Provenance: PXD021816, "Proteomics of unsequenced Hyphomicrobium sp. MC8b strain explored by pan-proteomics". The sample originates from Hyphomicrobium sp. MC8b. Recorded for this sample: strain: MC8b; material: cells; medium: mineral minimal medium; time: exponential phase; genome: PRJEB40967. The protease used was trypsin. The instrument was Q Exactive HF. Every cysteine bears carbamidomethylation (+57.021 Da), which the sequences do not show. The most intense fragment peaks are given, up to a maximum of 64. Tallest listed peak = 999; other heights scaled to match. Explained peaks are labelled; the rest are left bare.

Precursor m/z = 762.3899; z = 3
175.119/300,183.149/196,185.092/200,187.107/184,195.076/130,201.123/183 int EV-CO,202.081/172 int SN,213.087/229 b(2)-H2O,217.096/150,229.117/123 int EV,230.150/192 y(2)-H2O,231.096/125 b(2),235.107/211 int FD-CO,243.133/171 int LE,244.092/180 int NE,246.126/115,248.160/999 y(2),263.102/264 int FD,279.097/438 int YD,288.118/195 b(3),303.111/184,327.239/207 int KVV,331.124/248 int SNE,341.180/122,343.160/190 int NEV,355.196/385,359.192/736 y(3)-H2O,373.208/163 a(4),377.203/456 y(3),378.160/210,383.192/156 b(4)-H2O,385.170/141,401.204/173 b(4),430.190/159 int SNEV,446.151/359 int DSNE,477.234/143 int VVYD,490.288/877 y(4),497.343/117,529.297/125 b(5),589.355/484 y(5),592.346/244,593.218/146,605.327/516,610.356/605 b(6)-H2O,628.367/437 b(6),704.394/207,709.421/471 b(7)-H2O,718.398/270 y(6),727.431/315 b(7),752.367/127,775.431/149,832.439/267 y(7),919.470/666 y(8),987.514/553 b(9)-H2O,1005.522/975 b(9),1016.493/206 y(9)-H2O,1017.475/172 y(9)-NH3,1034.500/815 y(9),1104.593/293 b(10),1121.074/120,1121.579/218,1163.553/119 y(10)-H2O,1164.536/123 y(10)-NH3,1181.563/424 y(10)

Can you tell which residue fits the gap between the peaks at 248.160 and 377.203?
Gap 129.043: glutamate (E), residue mass 129.043.

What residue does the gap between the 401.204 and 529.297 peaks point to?
The gap is 128.093, which matches lysine (K), residue mass 128.095.

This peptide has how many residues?
The peptide has 20 residues.

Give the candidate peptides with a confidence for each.
ETGIKVVYDVFDSNEVLETK
Probability correct: 99%
Other candidates: none

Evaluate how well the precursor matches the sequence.
Theoretical m/z 762.3898; mass error +0.2 ppm.

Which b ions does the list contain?
b2, b3, b4, b5, b6, b7, b9 and b10.

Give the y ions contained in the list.
y2, y3, y4, y5, y6, y7, y8, y9 and y10.